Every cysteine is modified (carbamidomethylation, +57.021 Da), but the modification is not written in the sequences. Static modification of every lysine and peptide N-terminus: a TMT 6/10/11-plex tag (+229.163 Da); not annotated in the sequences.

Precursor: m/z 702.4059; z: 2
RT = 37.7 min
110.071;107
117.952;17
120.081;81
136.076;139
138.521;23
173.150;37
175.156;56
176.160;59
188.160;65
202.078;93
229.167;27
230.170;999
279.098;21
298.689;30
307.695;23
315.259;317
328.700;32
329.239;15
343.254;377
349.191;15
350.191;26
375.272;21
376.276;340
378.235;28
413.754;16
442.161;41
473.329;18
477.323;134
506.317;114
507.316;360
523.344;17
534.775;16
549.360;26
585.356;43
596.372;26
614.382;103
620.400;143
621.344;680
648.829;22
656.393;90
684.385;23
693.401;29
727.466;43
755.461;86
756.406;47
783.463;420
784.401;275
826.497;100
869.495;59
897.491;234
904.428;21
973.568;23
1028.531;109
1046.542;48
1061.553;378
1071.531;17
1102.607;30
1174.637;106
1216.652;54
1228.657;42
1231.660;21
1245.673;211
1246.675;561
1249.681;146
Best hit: IYDYIMK
Certainty: 0.98
Competing matches: none
Molecular formula: C61[13C]8H108N10[15N]2O16S
Calculated mass: 1402.7936 Da
Matched intensity: 64%
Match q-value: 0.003
Observed mass: 1402.797 Da
Order not shown by the fragments: none
Explained peaks: 136.076 -> imm. Y | 230.170 -> intact tag | 279.098 -> internal YD | 315.259 -> a1 | 343.254 -> b1 | 376.276 -> y1 | 442.161 -> internal YDY | 506.317 -> b2 | 507.316 -> y2 | 620.400 -> y3 | 621.344 -> b3 | 693.401 -> precursor-H2O 2+ | 783.463 -> y4 | 784.401 -> b4 | 869.495 -> a5 | 897.491 -> b5 | 1028.531 -> b6 | 1061.553 -> y6

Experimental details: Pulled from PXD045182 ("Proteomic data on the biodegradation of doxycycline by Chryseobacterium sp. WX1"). Sample source (organism): Chryseobacterium sp. P567. Recorded for this sample: strain: WX1; material: cells; time: 24 h; medium: doxycycline degradation medium. Proteolysis: trypsin. Peptides were fragmented with HCD and the spectra were recorded on Orbitrap Exploris 480.